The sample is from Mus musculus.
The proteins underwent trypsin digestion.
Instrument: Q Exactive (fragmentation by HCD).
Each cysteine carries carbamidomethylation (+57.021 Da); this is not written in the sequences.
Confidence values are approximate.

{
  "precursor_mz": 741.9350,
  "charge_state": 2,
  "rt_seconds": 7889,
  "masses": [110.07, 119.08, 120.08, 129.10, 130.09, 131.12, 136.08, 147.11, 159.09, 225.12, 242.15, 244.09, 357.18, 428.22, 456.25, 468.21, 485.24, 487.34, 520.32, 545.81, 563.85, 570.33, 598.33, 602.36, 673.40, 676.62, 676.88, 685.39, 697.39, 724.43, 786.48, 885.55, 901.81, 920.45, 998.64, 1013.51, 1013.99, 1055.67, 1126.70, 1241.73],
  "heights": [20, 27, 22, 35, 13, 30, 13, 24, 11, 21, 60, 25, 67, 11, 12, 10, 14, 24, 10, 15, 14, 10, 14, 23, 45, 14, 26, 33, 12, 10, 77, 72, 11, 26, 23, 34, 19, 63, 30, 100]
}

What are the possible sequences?
IQDAGLVLADALRK (99%)

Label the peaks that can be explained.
{"1241.73": "y12", "786.48": "y7", "885.55": "y8", "357.18": "b3", "1055.67": "y10", "242.15": "b2", "673.40": "y6", "129.10": "y1-H2O", "685.39": "y13(2+)", "1126.70": "y11", "676.88": "y13-NH3(2+)", "244.09": "internal-QD", "487.34": "y4", "147.11": "y1", "998.64": "y9", "602.36": "y5", "225.12": "b2-NH3", "485.24": "b5", "563.85": "y11(2+)", "598.33": "b6", "130.09": "y1-NH3", "697.39": "b7", "428.22": "b4", "468.21": "b5-NH3"}

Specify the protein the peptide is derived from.
Hydroxyacid-oxoacid transhydrogenase, mitochondrial (Adhfe1, Q8R0N6), residues 394 to 407.